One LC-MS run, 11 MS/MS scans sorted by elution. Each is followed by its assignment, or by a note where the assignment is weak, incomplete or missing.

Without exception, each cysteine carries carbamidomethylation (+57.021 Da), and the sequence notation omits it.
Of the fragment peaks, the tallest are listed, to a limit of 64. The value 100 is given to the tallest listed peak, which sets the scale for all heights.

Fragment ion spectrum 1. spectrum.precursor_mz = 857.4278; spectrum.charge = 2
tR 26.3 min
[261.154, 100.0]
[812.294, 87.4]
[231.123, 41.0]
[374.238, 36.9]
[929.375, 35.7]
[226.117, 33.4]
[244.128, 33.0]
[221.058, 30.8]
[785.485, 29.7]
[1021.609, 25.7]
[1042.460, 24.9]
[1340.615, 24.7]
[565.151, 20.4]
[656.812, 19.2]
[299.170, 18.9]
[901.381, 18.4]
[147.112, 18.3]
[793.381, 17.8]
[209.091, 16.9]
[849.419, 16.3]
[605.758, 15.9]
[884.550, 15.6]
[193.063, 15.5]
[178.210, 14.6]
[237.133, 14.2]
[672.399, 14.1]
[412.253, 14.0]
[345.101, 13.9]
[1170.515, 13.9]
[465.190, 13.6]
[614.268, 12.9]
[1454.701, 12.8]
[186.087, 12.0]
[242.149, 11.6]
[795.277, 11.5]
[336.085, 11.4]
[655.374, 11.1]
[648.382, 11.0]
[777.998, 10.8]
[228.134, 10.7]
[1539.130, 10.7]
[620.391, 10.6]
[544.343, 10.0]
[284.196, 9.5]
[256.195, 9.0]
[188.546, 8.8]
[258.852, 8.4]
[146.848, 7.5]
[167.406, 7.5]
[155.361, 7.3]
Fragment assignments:
147.112: y1
186.087: int QG
193.063: a2
221.058: b2
228.134: int IN
237.133: int HV
242.149: int LQ
244.128: y2-NH3
261.154: y2
284.196: int GLI
299.170: int LQG
336.085: b3
345.101: int DND
374.238: y3
412.253: int LQGL
465.190: b8++
544.343: y5
565.151: b5
605.758: b11-NH3++
614.268: b11++
655.374: y6-NH3
672.399: y6
785.485: y7
812.294: b7-H2O
884.550: y8
901.381: a8
929.375: b8
1021.609: y9
1042.460: b9
1170.515: b10
1340.615: b12
Proposed sequence: GM[Dioxidation]DNDKHVLQGLINK
Confidence: 90%
Calculated mass: 1712.8516 Da
Matched intensity: 72%

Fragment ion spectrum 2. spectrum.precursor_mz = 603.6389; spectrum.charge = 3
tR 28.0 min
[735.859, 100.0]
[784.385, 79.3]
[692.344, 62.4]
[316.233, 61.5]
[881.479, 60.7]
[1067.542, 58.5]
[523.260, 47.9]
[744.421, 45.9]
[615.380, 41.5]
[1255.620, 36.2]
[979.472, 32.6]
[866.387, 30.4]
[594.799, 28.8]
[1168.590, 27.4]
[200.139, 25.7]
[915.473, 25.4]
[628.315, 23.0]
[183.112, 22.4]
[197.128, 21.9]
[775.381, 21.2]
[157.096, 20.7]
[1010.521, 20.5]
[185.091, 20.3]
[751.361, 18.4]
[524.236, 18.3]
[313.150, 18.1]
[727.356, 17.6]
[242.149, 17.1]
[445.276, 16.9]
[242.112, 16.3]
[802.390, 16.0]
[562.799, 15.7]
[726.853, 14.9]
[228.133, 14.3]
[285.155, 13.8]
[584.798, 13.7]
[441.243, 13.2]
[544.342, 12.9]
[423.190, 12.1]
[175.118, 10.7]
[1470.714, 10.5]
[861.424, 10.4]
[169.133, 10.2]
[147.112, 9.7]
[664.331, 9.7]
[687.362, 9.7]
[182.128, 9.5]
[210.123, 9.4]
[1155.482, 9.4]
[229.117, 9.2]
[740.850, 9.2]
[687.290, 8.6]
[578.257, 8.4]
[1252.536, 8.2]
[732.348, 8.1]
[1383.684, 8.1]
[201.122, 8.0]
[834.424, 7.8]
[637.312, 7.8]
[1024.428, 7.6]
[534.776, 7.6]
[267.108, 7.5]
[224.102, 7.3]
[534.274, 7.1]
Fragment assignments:
157.096: int PS-CO
169.133: int VP-CO
185.091: int PS
197.128: int VP
201.122: int VE-CO
224.102: int PSG-H2O
229.117: int VE
242.112: int PSG
242.149: b3
267.108: int EH
313.150: int PSGA
316.233: y2
441.243: y7++
445.276: y3
523.260: y15+++
534.274: y9++
534.776: y9++ 13C
544.342: y4
584.798: y10++
615.380: y5
628.315: y11++
692.344: y13++
726.853: y14-H2O++
727.356: y14-H2O++ 13C
735.859: y14++
744.421: y6
775.381: y15-H2O++
784.385: y15++
881.479: y7
1010.521: y8
1067.542: y9
1168.590: y10
1255.620: y11
1383.684: y13
1470.714: y14
Proposed sequence: AAVPSGASTGEHEAVELR[Dimethyl]
Confidence: 65%
Could also be: none of these (35%)

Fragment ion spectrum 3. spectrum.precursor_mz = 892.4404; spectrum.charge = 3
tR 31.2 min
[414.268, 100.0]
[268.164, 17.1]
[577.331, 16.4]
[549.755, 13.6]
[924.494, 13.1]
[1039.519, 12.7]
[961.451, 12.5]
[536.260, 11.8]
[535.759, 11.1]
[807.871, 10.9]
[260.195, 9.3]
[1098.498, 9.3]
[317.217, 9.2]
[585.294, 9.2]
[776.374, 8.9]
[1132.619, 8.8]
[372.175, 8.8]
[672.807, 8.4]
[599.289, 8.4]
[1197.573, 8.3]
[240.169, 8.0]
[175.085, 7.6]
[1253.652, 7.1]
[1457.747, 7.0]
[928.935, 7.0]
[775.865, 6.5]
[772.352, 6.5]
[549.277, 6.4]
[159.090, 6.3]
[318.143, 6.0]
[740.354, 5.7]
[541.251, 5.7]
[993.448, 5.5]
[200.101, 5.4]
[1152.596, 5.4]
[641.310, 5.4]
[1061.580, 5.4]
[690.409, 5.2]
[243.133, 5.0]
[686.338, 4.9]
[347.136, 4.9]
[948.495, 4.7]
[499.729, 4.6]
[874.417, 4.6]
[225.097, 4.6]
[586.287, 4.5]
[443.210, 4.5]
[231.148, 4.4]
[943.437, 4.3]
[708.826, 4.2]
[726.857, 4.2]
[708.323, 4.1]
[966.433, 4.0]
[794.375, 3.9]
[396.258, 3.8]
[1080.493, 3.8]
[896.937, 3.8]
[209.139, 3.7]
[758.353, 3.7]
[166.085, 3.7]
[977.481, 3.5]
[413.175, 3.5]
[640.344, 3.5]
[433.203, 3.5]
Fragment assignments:
159.090: immonium W
200.101: int AQ
225.097: int HS
243.133: int LE
260.195: y2
268.164: int PGI
317.217: y3
318.143: int YPG
347.136: int M[Oxidation]AQ
372.175: int LEE
396.258: y4-H2O
413.175: int HSTS
414.268: y4
443.210: int ALEE
549.277: b4
549.755: b9++
577.331: y5
599.289: b10++
672.807: b11++
686.338: b5
690.409: y6
708.323: b12++
708.826: b12++ 13C
772.352: b13++
807.871: b14++
874.417: b7
928.935: b16++
943.437: b8-H2O
948.495: y8
961.451: b8
993.448: b17++
1061.580: y9
1080.493: b9-H2O
1098.498: b9
1132.619: y10
1197.573: b10
Proposed sequence: KAFW[Oxidation]HSTSHVM[Oxidation]AQALEELYPGIK
Confidence: 70%
Could also be: none of these (30%)

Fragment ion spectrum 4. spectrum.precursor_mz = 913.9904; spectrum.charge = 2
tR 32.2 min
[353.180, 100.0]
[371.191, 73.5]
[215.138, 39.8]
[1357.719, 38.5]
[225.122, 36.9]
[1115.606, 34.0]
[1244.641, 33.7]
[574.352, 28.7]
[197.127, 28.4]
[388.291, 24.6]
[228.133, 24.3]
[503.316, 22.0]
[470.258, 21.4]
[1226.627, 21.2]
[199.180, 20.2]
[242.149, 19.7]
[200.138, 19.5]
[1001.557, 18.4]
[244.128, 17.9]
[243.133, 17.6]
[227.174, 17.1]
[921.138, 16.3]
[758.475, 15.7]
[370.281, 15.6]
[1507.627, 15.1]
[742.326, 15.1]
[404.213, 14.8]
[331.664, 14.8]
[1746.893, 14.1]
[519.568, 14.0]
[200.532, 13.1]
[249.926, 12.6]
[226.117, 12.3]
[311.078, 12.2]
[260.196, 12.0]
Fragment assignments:
200.138: int QV-CO
215.138: a2
225.122: b2-H2O
228.133: int QV
242.149: int IQ
243.133: b2
244.128: int DK
260.196: y2
353.180: b3-H2O
370.281: y3-H2O
371.191: b3
388.291: y3
470.258: b4
503.316: y4
574.352: y5
758.475: y7
1001.557: y9
1115.606: y10
1226.627: y11-H2O
1244.641: y11
1357.719: y12
Proposed sequence: EIQVIENN[Deamidated]QALADKLK
Confidence: 65%
Could also be: EIQVIENNQ[Deamidated]ALADKLK (30%)

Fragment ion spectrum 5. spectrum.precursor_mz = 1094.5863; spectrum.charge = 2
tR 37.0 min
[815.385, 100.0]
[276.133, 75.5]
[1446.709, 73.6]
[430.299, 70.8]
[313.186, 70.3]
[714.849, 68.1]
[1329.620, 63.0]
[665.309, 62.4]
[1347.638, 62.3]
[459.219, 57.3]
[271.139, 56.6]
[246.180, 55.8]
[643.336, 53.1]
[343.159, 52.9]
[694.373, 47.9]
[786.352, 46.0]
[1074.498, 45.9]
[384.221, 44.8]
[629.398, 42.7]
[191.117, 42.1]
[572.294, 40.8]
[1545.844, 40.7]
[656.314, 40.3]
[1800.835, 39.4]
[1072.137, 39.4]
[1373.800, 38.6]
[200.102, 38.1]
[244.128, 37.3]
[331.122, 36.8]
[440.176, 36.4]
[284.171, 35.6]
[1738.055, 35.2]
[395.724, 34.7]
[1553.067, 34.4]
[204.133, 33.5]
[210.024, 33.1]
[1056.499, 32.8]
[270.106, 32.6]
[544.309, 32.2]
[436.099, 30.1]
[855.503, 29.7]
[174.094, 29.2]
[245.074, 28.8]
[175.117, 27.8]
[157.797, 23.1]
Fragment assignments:
200.102: int AQ
246.180: y2
271.139: int AQA
313.186: int LAQ
331.122: int TND
343.159: int NDL
384.221: int LAQA
430.299: y4
459.219: b4
544.309: a5
572.294: b5
629.398: y6
643.336: b6
665.309: b14-H2O++
714.849: b15-H2O++
815.385: b8
1056.499: b11-H2O
1074.498: b11
1329.620: b14-H2O
1347.638: b14
1373.800: y14
1446.709: b15
1545.844: y16
Proposed sequence: KTNDLAGDGTTTATVLAQAIVK
Confidence: 90%
Calculated mass: 2187.1747 Da
Matched intensity: 60%

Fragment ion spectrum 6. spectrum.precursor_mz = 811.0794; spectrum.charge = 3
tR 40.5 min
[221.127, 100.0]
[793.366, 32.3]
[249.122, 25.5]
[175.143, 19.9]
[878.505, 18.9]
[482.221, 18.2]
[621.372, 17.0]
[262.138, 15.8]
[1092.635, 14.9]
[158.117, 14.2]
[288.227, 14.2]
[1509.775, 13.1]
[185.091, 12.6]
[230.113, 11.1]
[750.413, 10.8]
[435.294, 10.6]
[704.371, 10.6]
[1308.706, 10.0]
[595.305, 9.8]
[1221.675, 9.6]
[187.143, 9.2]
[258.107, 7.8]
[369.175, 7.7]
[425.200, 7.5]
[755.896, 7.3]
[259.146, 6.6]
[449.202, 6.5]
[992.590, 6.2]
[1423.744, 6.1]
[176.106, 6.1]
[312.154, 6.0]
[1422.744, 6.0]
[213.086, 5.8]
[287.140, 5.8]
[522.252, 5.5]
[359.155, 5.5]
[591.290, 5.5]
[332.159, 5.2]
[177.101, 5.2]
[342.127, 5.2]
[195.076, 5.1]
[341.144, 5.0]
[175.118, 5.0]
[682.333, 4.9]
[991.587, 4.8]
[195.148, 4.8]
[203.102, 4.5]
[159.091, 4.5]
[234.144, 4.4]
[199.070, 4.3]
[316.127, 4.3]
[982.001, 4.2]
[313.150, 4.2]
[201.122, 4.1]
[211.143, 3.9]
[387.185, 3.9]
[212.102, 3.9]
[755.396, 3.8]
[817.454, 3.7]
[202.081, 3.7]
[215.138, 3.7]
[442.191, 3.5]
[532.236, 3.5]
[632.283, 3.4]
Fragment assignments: none made
Proposed sequence: unassigned

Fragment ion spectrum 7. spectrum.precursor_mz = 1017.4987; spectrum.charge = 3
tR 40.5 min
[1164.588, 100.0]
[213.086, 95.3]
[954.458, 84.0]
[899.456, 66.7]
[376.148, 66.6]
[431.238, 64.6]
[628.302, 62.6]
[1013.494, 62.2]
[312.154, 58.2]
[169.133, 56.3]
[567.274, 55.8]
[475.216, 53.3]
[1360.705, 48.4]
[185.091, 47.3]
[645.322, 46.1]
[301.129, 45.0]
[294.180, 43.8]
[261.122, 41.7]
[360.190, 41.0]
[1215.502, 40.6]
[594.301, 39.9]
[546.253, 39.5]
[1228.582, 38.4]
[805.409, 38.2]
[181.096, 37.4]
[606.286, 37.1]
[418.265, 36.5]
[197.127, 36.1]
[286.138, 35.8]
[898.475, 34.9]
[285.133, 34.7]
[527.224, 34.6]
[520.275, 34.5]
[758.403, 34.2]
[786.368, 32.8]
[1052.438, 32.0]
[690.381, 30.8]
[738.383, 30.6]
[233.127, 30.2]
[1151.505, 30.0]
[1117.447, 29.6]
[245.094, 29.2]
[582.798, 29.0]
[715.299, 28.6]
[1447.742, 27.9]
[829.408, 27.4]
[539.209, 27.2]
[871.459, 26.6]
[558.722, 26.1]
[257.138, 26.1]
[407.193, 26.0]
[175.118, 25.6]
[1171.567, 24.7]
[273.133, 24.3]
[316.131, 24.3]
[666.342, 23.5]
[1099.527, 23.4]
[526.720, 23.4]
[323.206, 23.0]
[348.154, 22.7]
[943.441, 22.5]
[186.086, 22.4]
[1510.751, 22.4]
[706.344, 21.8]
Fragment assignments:
257.138: b5++
286.138: int VDA
294.180: int PVP
360.190: int VPY
407.193: y3
475.216: int PYVD
520.275: y4
546.253: int PYVDA
582.798: y10++
606.286: b13-NH3++
628.302: b6
645.322: int PYVDAV
690.381: y6
786.368: b8
805.409: y7
871.459: a9
899.456: b9
943.441: b20++
1013.494: b10
1164.588: y10
1171.567: b12
1228.582: b13
1360.705: y12
1447.742: y13
Proposed sequence: RIGEGDTGLNTGGM[Oxidation]GAVSPVPYVDAVLMEK via the M+1 peak
Confidence: 90%
Calculated mass: 3048.4896 Da
Matched intensity: 40%

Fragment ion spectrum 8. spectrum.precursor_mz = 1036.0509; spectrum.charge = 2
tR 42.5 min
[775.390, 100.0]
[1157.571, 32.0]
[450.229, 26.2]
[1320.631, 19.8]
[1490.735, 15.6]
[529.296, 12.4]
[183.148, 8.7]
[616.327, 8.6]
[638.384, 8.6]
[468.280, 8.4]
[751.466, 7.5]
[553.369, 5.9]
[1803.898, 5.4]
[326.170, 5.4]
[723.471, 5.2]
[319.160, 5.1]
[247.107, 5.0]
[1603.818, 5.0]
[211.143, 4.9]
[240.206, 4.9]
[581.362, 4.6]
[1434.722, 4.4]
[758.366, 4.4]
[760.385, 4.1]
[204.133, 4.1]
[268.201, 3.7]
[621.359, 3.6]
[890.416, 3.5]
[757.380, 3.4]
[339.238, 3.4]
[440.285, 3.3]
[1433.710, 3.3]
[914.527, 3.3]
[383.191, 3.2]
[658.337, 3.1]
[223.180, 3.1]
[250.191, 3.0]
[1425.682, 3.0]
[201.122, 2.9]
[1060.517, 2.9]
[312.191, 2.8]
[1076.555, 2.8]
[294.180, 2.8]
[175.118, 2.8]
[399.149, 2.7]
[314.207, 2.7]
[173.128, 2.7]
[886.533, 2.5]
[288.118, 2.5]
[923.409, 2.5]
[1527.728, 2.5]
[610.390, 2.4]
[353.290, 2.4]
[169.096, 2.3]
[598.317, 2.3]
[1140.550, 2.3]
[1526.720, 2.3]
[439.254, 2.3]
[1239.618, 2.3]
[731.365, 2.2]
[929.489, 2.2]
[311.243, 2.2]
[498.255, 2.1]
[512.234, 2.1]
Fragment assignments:
169.096: int PA
175.118: y1
183.148: int PL-CO
211.143: int PL
240.206: a2
250.191: b2-H2O
268.201: b2
311.243: a3
326.170: int DPL
339.238: b3
383.191: int PAVD
440.285: a4
450.229: y4
468.280: b4
553.369: a5
581.362: b5
610.390: a6
621.359: b6-NH3
638.384: b6
723.471: a7
751.466: b7
757.380: y7-H2O
758.366: y7-NH3
775.390: y7
886.533: a8
890.416: y8
914.527: b8
1060.517: y10
1140.550: y11-NH3
1157.571: y11
1320.631: y12
1433.710: y13
1434.722: y13 13C
1490.735: y14
1603.818: y15
1803.898: y17
Proposed sequence: [Delta:H(2)C(2)]-KIAELGIYPAVDPLDSTSR
Confidence: 55%
Could also be: none of these (45%)

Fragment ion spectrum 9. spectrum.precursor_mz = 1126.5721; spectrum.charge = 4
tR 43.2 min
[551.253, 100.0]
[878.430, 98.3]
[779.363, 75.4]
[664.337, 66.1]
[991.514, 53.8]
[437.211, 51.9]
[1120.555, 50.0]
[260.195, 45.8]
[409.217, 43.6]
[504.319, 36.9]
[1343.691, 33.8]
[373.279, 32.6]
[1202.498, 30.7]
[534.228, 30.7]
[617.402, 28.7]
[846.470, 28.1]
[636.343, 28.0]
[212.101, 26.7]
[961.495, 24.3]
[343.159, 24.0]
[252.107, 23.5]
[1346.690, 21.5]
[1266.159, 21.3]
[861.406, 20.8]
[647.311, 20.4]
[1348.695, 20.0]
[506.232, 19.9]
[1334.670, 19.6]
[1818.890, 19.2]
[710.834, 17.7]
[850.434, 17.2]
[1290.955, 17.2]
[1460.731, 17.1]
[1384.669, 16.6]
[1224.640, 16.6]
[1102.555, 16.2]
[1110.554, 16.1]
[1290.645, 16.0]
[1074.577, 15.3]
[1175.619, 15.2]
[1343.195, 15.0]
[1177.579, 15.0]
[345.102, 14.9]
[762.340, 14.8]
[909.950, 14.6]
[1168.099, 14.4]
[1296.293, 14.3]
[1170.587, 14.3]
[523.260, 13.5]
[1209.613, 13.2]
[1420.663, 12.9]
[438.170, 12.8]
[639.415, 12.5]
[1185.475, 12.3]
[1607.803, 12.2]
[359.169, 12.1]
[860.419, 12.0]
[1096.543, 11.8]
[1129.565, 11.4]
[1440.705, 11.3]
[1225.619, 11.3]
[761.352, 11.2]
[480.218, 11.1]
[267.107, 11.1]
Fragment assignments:
212.101: int PN
252.107: int HN
260.195: y2
267.107: int EH
343.159: int NID
345.102: int DND
359.169: int PNF
373.279: y3
409.217: a4
437.211: b4
438.170: int GEHN
480.218: int HNID
504.319: y4
523.260: a5
534.228: b5-NH3
551.253: b5
617.402: y5
636.343: a6
647.311: b6-NH3
664.337: b6
710.834: b13++
761.352: b7-H2O
762.340: b7-NH3
779.363: b7
846.470: y7
850.434: a8
860.419: b8-H2O
861.406: b8-NH3
878.430: b8
909.950: y16++
961.495: y8
991.514: b9
1074.577: y9
1102.555: b10-H2O
1120.555: b10
1175.619: y10
1177.579: b11
1266.159: b23-NH3++
1296.293: b35+++
1334.670: b24-NH3++
1343.195: b24++
1343.691: b24++ 13C
1346.690: y12
1420.663: b13
1460.731: y13
1607.803: y14
1818.890: y16
Proposed sequence: LGEHNIDVLEGNEQFINAAK[Dimethyl]IITHPNFNGNTLDNDIMLIK
Confidence: 75%
Could also be: none of these (25%)

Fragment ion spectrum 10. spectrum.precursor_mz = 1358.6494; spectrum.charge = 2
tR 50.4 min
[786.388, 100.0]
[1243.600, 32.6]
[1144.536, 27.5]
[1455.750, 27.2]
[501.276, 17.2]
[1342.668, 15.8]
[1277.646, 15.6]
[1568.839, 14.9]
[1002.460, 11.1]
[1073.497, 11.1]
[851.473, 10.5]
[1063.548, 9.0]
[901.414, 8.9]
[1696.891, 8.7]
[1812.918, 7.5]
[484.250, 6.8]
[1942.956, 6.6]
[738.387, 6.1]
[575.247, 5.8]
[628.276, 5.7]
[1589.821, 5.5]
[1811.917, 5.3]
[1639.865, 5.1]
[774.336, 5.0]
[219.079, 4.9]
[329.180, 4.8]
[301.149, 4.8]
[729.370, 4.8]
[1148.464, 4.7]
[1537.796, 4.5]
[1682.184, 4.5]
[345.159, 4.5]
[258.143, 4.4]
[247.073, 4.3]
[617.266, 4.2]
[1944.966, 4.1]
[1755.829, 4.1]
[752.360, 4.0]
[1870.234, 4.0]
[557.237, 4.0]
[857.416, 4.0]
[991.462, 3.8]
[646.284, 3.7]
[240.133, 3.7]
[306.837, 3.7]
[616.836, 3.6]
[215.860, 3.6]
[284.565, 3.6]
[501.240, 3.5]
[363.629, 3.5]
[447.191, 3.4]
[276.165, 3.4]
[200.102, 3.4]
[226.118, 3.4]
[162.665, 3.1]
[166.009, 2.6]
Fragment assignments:
200.102: int AQ
219.079: a2
226.118: int PQ
240.133: int VTG-H2O
247.073: b2
258.143: int VTG
276.165: y2
301.149: int TGAA
329.180: int VTGA
447.191: b4
484.250: y4-NH3
501.276: y4
557.237: b6-H2O
575.247: b6
628.276: b7-H2O
646.284: b7
729.370: y6
774.336: b8
786.388: y7
901.414: y8
1002.460: y9
1073.497: y10
1144.536: y11
1148.464: b12
1243.600: y12
1342.668: y13
1455.750: y14
1568.839: y15
1639.865: y16
1696.891: y17
1811.917: y18
1812.918: y18 13C
1942.956: y19
Proposed sequence: N[Deamidated]MVTGAAQMDGAILVVAATDGPMPQTR
Confidence: 98%
Calculated mass: 2715.3030 Da
Matched intensity: 77%

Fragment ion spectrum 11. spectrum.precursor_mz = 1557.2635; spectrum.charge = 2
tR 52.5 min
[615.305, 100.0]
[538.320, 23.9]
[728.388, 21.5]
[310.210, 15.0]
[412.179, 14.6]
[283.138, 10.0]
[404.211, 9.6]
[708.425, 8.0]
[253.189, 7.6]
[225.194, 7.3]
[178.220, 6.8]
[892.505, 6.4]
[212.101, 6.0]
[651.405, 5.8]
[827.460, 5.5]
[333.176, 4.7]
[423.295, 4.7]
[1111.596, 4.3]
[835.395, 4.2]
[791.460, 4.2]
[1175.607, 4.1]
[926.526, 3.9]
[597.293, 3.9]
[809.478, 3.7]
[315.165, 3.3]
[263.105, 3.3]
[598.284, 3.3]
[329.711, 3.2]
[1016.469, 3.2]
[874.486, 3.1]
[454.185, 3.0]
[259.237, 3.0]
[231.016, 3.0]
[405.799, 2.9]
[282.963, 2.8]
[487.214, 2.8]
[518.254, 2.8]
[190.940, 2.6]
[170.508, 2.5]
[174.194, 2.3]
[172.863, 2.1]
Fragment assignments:
212.101: int PN
225.194: a2
253.189: b2
283.138: int PNA
310.210: b3
315.165: y3-H2O
333.176: y3
404.211: y4
412.179: int PNAE
423.295: b4
518.254: y5
538.320: b5
597.293: y6-H2O
598.284: y6-NH3
615.305: y6
651.405: b6
708.425: b7
728.388: y7
791.460: b8-H2O
809.478: b8
827.460: y8
892.505: b9-H2O
926.526: y9
1111.596: b11
Proposed sequence: [Delta:H(2)C(2)]-IIGIDLGTTNSCVSVMEGNEAVVIPNAEGK
Confidence: 90%
Calculated mass: 3112.5421 Da
Matched intensity: 84%

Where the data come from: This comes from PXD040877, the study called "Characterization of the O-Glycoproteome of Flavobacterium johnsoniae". The sample analysed here came from Flavobacterium johnsoniae UW101. Conditions of this sample: strain: UW101; material: soluble fraction; extract: SDS-PAGE gel bands, trypsin digest. Proteins were subjected to digestion with trypsin. Instrument for these spectra: Orbitrap Fusion Lumos.